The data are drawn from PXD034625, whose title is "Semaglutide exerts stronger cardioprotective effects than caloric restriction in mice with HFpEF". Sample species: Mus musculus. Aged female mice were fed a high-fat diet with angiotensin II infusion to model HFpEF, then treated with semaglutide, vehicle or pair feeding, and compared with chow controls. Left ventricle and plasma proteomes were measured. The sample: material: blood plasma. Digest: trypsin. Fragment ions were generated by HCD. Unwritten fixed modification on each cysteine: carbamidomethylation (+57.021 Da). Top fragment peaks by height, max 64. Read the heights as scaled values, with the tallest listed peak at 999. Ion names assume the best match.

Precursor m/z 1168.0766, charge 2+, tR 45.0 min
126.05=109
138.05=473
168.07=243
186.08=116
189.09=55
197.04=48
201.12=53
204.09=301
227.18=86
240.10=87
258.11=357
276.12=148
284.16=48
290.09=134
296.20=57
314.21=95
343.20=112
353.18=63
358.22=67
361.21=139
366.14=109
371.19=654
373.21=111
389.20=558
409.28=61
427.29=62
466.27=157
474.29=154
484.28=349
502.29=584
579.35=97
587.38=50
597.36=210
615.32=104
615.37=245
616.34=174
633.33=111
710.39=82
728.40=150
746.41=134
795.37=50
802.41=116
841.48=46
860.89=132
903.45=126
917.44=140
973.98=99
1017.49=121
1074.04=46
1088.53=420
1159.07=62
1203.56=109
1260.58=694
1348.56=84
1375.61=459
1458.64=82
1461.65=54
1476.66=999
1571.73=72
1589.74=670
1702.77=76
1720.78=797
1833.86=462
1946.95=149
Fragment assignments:
ion	m/z
y(3)	373.21
y(5)	616.34
y(7)	802.41
y(8)	903.45
y(9)	1017.49
y(10)	1088.53
y(11)	1203.56
y(12)	1260.58
y(13)	1375.61
y(14)	1476.66
y(15)	1589.74
y(15)++	795.37
y(16)	1720.78
y(16)++	860.89
y(17)	1833.86
y(17)++	917.44
y(18)	1946.95
y(18)++	973.98
y(20)++	1074.04
b(2)	189.09
b(3)	276.12
b(4)	389.20
b(5)	502.29
b(6)	615.37
b(7)	746.41
y(14)-H2O	1458.64
y(15)-H2O	1571.73
b(3)-H2O	258.11
b(4)-H2O	371.19
b(5)-H2O	484.28
b(6)-H2O	597.36
b(7)-H2O	728.40
b(8)-H2O	841.48
b(17)-NH3	1702.77
a(4)	361.21
a(5)	474.29
a(6)	587.38
prec-H2O++	1159.07
internal SI	201.12
internal II	227.18
internal SII-H2O	296.20
internal SII	314.21
internal IIM	358.22
internal SIII	427.29
Possible peptides:
#1 STSIIIMLTDGDANTGESRPEK (confidence 99%)
Modified residues: none
Elemental formula: C96H163N27O38S
Calculated monoisotopic mass: 2334.1373 Da
Intensity explained: 80%
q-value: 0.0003
Organism: Mus musculus
Neutral mass: 2334.139 Da